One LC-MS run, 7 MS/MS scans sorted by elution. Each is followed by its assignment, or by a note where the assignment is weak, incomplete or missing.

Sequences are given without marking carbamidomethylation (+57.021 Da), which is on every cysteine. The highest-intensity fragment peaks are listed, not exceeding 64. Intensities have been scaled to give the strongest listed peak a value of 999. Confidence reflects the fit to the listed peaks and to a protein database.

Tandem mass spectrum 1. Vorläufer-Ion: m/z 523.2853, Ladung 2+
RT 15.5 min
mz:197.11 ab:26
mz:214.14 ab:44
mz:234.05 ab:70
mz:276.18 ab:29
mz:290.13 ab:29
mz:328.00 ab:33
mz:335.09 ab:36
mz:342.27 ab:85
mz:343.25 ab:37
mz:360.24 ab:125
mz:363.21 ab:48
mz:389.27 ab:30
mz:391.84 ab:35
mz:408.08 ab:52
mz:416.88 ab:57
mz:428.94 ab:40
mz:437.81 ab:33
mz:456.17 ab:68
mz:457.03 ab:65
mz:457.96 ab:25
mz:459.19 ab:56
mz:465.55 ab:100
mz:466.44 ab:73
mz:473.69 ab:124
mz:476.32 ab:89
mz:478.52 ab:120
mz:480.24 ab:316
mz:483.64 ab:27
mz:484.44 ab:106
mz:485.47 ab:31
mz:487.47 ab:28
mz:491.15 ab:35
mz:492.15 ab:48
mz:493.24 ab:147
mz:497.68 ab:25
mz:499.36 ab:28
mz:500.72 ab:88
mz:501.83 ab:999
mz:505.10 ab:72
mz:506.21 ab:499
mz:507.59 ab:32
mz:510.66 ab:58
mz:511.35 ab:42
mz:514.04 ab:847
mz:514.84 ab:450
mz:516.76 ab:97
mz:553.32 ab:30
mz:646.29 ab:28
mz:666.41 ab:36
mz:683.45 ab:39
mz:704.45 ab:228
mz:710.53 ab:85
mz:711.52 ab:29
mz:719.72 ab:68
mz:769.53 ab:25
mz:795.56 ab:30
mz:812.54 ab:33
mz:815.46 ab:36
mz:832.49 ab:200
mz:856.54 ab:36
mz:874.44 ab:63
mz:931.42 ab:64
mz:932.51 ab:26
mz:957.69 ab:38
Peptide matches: {"VNQGK(carb)LESK": "medium"}
Ions assigned: prec-H2O(2+) 514.04, y6 704.45, y7 832.49, y8(2+) 473.69, y4 476.32, b3 342.27, y3 363.21, b2 214.14, b6 683.45, y7-NH3 815.46, b6-NH3 666.41, b7 812.54, b5-NH3 553.32, b2-NH3 197.11

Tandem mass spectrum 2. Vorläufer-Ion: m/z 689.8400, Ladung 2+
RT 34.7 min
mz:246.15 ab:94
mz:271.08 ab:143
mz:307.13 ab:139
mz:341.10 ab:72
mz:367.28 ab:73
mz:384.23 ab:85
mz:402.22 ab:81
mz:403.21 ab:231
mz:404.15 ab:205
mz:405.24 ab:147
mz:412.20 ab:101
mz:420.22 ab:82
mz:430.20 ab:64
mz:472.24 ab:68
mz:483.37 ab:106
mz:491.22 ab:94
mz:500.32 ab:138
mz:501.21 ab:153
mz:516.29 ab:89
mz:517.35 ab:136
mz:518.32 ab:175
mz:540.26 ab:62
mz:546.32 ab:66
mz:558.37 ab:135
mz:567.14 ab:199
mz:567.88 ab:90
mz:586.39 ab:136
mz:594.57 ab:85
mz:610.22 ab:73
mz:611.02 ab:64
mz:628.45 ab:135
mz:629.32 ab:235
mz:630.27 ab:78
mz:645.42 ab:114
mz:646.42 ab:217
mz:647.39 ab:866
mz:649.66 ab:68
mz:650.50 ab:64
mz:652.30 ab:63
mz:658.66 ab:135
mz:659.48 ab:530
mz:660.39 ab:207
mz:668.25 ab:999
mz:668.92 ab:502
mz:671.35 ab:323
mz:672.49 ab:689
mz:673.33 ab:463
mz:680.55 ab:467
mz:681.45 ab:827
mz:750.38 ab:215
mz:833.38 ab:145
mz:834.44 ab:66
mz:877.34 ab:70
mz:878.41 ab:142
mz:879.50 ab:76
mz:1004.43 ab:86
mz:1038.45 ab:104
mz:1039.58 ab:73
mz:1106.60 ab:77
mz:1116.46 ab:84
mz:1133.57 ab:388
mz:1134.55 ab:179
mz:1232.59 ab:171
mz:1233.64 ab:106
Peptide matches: {"(carb)-QTRAEGFGNEVK": "fairly high"}
Ions assigned: b6-H2O 668.25, prec-H2O(2+) 680.55, b10 1133.57, b5 629.32, y7 750.38, b10+i 1134.55, b11 1232.59, b7 833.38, b4 500.32, b11+i 1233.64, b4-NH3 483.37, b3-NH3 412.20, y2 246.15, b9 1004.43, b10-NH3 1116.46, b5+i 630.27, y10 1106.60, y5 546.32, b7+i 834.44

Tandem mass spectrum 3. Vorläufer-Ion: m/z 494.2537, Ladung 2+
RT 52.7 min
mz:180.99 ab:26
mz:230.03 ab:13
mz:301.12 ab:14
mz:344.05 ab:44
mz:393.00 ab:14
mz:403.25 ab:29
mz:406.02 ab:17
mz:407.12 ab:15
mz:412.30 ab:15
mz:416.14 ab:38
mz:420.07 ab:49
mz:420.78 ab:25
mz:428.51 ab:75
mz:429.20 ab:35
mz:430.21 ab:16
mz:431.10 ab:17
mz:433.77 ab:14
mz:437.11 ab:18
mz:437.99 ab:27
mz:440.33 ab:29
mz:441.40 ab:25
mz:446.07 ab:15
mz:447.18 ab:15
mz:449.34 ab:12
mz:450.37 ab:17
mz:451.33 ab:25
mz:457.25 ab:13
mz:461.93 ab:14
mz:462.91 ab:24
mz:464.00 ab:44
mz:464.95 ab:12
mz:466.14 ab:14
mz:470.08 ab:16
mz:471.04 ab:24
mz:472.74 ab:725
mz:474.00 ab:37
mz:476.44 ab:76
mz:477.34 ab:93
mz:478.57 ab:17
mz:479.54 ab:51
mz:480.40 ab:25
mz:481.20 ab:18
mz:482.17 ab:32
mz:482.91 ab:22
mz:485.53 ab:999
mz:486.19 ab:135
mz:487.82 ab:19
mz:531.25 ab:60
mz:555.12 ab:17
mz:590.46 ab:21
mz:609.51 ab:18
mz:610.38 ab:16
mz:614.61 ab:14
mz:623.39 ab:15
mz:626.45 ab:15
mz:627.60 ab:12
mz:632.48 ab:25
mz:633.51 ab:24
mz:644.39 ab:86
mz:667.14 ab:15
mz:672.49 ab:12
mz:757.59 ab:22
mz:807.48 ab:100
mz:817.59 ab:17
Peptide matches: {"(carb)-HYLDRQL": "fairly high"}
Ions assigned: prec-H2O(2+) 485.53, prec-NH3(2+) 486.19, y6 807.48, y5 644.39, y4 531.25, b2 344.05, y3 416.14, a3 429.20, b1 180.99

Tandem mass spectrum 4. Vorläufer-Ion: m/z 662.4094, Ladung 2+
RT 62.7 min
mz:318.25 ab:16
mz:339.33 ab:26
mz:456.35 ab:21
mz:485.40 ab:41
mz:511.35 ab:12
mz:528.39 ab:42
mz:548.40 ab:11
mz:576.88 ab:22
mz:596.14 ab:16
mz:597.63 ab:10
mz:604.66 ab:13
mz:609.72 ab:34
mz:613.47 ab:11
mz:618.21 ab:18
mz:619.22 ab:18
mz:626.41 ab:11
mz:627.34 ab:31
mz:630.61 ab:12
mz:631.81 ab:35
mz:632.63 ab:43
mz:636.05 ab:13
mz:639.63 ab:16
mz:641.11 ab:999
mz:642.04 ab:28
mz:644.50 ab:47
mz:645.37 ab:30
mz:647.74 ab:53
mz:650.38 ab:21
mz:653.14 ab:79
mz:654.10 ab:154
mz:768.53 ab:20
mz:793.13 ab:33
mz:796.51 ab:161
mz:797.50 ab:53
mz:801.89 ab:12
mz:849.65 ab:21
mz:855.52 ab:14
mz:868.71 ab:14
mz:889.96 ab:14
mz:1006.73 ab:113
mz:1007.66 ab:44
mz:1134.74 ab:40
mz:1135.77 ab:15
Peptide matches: {"RVAEGLGLPIKK(carb)": "very low", "RVAEGLGLPIK(carb)K": "very low"}
These differ only in where the modification sits.
Ions assigned under the best match: b8 796.51, b10 1006.73, b8+i 797.50, b10+i 1007.66, y4 528.39, a5 485.40, b11 1134.74, b4 456.35, a8 768.53, y2 318.25, b11+i 1135.77, b6 626.41

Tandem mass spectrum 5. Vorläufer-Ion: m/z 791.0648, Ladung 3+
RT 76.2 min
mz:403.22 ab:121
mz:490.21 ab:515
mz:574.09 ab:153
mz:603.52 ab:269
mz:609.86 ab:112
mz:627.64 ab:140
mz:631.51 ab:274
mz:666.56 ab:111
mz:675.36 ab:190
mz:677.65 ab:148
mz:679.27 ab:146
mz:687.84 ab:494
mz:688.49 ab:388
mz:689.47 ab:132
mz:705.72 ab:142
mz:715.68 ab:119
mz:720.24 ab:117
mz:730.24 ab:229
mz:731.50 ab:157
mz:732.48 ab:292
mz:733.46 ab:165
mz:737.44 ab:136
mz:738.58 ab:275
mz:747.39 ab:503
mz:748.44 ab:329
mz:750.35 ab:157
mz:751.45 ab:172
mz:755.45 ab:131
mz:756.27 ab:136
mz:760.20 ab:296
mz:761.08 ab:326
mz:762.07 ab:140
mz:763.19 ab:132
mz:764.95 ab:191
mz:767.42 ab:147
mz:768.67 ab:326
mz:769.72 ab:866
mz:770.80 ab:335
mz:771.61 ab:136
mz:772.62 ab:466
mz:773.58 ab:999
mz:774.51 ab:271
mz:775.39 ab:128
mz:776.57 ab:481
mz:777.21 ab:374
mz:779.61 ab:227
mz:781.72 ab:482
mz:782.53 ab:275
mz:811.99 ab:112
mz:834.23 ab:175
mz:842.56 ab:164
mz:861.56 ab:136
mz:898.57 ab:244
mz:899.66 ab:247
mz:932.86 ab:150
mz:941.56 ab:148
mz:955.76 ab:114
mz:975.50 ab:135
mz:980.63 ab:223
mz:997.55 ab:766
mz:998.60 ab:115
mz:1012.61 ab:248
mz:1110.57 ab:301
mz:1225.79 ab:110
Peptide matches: {"TTENQNPLVLDK(carb)NEEISQQK": "fairly high"}
Ions assigned: b9 997.55, y4 490.21, y11(2+) 687.84, b10 1110.57, y6 732.48, y10(2+) 631.51, y5 603.52, y15(2+) 899.66, b8 898.57, y6+i 733.46, y14(2+) 842.56, y9(2+) or b5 574.09, b16(2+) 941.56, b7-H2O 767.42, y12(2+) 737.44, b13(2+) 756.27, y7 861.56, y8 975.50, y3 403.22, b9+i 998.60, b11 1225.79

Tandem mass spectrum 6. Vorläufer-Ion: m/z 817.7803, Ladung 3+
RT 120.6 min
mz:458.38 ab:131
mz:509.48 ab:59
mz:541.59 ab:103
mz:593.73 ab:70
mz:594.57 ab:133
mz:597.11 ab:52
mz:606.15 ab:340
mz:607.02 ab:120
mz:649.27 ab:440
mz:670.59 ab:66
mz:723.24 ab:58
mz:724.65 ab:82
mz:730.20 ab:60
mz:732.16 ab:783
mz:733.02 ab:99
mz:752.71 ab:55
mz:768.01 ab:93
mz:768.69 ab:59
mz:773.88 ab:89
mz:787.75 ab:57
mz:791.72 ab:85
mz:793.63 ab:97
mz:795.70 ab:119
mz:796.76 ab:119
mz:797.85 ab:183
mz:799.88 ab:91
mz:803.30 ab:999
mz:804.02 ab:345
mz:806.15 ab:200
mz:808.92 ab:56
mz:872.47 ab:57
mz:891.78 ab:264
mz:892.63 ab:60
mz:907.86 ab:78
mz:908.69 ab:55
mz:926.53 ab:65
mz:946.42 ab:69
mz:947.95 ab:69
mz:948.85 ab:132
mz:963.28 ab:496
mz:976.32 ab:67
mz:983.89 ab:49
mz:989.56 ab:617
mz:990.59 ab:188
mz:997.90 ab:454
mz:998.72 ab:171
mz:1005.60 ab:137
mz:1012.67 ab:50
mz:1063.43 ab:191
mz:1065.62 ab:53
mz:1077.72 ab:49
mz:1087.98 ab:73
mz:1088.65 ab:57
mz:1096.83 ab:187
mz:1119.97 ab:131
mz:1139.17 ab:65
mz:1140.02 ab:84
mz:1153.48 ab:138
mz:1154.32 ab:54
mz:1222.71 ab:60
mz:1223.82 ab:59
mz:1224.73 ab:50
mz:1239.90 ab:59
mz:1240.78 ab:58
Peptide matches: no peptide assigned

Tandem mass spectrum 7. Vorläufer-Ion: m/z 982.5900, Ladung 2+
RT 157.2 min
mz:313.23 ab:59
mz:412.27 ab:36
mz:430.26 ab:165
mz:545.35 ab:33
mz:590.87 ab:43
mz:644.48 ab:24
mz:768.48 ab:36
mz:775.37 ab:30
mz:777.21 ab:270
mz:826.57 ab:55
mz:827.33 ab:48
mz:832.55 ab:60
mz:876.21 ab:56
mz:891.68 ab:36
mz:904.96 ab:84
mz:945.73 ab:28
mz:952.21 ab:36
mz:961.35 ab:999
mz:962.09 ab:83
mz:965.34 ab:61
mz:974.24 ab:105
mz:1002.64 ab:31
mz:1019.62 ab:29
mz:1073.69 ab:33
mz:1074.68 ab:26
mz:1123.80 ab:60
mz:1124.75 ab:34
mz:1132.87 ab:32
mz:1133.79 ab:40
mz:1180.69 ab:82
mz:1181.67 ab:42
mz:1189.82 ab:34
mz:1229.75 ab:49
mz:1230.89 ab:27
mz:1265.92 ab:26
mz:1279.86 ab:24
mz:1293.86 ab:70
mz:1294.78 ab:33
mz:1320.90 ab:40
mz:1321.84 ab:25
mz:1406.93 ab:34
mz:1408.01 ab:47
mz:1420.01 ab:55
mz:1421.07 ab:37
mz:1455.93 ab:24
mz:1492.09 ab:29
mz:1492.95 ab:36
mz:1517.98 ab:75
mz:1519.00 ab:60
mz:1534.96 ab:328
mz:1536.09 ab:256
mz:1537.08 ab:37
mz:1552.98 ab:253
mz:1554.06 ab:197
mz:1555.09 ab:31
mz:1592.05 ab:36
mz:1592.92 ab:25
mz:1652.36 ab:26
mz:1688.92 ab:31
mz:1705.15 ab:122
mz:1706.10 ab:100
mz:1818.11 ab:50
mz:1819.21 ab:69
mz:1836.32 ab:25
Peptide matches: {"(carb)-LGVVPILRAGLGMVDGILK": "fairly high"}
Ions assigned: b15 1534.96, y15(2+) 777.21, b15+i 1536.09, y15 1552.98, y15+i 1554.06, y4 430.26, b17 1705.15, b17+i 1706.10, y18(2+) 904.96, b15-NH3 1517.98, b15-NH3+i 1519.00, y8 832.55, b3 313.23, y17(2+) 876.21, y16(2+) 826.57, b14 1420.01, b18 1818.11, y12 1229.75, b13 1320.90, b14+i 1421.07, b4 412.27, b8 891.68, b16 1592.05, b12 1189.82, y11 1073.69, y5 545.35, b11 1132.87, y7 775.37, b10 1019.62, y12+i 1230.89, y11+i 1074.68, b13+i 1321.84, b16+i 1592.92, y14 1455.93, y6 644.48

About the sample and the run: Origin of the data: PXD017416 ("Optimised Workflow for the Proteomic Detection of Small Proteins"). The sample analysed here came from Bacillus subtilis subsp. subtilis str. 168. Protein digestion was performed with trypsin. The peptide ions were fragmented by CID. The fragment scans are low resolution (about ±0.5 m/z).